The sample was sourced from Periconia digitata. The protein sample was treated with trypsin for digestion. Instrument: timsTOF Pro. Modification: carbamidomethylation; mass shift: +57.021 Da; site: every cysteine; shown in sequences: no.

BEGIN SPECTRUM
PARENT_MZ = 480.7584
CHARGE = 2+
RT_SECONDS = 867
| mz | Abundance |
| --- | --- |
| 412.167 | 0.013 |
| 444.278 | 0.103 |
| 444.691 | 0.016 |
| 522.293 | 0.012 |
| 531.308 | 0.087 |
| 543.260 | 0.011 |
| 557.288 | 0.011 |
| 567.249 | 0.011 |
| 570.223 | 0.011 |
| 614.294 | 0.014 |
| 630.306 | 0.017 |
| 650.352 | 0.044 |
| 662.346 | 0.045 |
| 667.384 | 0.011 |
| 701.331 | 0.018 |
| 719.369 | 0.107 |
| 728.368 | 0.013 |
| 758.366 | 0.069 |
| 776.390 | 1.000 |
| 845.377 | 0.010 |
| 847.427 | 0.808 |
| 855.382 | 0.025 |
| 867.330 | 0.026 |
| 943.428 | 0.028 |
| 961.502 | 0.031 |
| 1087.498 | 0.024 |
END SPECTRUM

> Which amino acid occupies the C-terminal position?
Lysine (K)

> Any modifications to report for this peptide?
None.

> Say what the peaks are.
444.278 -> y4, 531.308 -> y5, 662.346 -> y6, 719.369 -> y7, 776.390 -> y8, 847.427 -> y9, 614.294 -> b7

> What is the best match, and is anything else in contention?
{"IAGGMSPISK": 0.99}

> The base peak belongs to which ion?
At m/z 776.390 the ion is y8, which denotes the last 8 residues (GGMSPISK), charge 1+.